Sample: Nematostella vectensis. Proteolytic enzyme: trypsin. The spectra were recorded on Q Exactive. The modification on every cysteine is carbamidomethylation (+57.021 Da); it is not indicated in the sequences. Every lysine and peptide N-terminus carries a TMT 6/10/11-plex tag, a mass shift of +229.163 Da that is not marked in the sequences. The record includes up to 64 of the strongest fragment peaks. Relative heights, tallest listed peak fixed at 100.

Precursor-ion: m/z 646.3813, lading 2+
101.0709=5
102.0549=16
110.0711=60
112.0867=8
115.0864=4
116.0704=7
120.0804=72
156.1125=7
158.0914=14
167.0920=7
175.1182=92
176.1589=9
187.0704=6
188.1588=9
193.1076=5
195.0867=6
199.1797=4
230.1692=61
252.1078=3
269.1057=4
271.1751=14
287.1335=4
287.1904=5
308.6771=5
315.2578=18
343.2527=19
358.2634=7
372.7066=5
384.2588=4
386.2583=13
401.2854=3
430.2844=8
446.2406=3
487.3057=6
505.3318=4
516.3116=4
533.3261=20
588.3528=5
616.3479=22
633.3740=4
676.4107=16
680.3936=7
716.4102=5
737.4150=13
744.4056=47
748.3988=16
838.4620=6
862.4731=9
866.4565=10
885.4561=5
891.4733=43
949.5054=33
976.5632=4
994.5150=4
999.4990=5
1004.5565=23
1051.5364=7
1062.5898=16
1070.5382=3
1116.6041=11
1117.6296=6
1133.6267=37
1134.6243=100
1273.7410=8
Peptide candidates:
1) LSGEQFLLR (99%)
Calculated mass: 1290.7499 Da | Explained intensity: 55% | Bonds covered: 8 of 8 | Taxon: Nematostella vectensis | Order taken from the database: none
Peak labels: Q immonium at 101.0709, E immonium at 102.0549, R-NH3 immonium at 112.0867, F immonium at 120.0804, y1-NH3 at 158.0914, y1 at 175.1182, internal-GE at 187.0704, intact tag at 230.1692, y2-NH3 at 271.1751, a1 at 315.2578, b1 at 343.2527, y3-NH3 at 384.2588, y3 at 401.2854, b2 at 430.2844, b3 at 487.3057, a4 at 588.3528, b4 at 616.3479, y5 at 676.4107, a5 at 716.4102, b5 at 744.4056, y7 at 862.4731, b6 at 891.4733, y8 at 949.5054, a7 at 976.5632, b7 at 1004.5565